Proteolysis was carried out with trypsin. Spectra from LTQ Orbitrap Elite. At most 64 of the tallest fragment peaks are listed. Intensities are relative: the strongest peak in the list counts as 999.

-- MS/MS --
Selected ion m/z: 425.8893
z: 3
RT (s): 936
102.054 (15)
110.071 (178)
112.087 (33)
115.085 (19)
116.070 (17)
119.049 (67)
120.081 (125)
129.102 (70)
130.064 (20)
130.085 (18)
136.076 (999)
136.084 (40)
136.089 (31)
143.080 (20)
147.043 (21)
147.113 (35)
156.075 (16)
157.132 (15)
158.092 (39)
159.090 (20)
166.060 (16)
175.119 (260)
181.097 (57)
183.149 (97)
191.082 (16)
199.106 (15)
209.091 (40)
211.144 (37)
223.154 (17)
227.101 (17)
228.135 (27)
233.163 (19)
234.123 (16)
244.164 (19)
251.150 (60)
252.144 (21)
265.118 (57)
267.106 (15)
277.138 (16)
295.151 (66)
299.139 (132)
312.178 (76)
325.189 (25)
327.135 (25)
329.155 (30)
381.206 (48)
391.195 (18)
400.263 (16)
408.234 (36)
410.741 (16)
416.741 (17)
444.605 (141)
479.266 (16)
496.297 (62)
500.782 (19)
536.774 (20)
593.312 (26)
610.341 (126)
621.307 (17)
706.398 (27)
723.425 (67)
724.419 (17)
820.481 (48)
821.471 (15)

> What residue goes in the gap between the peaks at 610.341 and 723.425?
The step is 113.084; leucine or isoleucine (L/I) has residue mass 113.084 and matches it.

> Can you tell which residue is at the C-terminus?
It is arginine (R).

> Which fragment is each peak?
y1	175.119
y2	312.178
y4	496.297
y5	610.341
y6	723.425
y7	820.481
y7(2+)	410.741
b2	327.135
y1-17	158.092
y2-17	295.151
y3-17	408.234
y4-17	479.266
y5-17	593.312
y6-17	706.398
a2	299.139
int(PL-28)	183.149
int(EP-28)	199.106
int(EP-18)	209.091
int(PL)	211.144
int(LH-28)	223.154
int(EP)	227.101
int(LN)	228.135
int(LH)	251.150
int(PLN)	325.189
imm(E)	102.054
imm(H)	110.071
imm(R-17)	112.087
imm(Y)	136.076

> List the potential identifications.
YYEPLNALHR - confident, 99%

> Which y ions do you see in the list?
y1, y2, y4, y5, y6 and y7.

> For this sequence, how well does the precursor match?
theoretical_mz=425.8875; error=+4.1 ppm.